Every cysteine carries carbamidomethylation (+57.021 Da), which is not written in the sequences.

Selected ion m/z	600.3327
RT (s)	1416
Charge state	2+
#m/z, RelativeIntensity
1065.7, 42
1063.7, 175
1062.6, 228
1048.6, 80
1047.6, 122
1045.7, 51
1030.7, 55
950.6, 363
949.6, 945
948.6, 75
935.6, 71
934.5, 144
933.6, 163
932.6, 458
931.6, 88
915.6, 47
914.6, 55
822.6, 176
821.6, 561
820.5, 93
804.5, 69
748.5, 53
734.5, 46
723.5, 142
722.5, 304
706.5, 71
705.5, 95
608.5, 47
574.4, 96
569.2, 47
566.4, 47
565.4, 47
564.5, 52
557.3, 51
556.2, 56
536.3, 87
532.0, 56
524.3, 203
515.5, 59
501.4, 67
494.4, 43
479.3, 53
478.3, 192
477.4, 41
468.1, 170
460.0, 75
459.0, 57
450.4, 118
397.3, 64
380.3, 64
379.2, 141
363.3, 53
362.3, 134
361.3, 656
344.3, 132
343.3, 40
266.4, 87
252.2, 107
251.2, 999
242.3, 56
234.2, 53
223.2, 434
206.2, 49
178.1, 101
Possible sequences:
1) HLQVNNNNLK(+6.02) - 99%
Chemical formula: C44[13C]6H84N18O16
Calculated monoisotopic mass: 1198.6514 Da
Explained intensity: 73%
Cleavages seen: 9 of 9
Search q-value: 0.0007
Source protein: Uncharacterized protein YHR097C (YHR097C, P38809)
Residues: 300-309
Species: Saccharomyces cerevisiae
Neutral mass: 1198.651 Da
Assignments:
- y2, 266.4
- y3, 380.3
- y4, 494.4
- y5, 608.5
- y6, 722.5
- y7, 821.6
- y8, 949.6
- y9, 1062.6
- y9++, 532.0
- b2, 251.2
- b3, 379.2
- b4, 478.3
- b7, 820.5
- b8, 934.5
- b9, 1047.6
- b9++, 524.3
- y4-NH3, 477.4
- y6-NH3, 705.5
- y7-NH3, 804.5
- y8-H2O, 931.6
- b2-NH3, 234.2
- b3-H2O, 361.3
- b5-H2O, 574.4
- b9-NH3, 1030.7
- a2, 223.2
- a4, 450.4
- b4 iso1, 479.3
- y6 iso1, 723.5
- y7 iso1, 822.6
- b8 iso1, 935.6
- y8 iso1, 950.6
- b9 iso1, 1048.6
- y9 iso1, 1063.7

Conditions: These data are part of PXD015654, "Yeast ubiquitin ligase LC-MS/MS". Species sampled: Saccharomyces cerevisiae. Recorded for this sample: material: cells; medium: synthetic complete medium (SILAC light/heavy); time: early logarithmic phase. Enzyme used for proteolysis: trypsin. Recorded with CID fragmentation (instrument: LTQ Orbitrap Velos). Fragment tolerance: 0.5 m/z.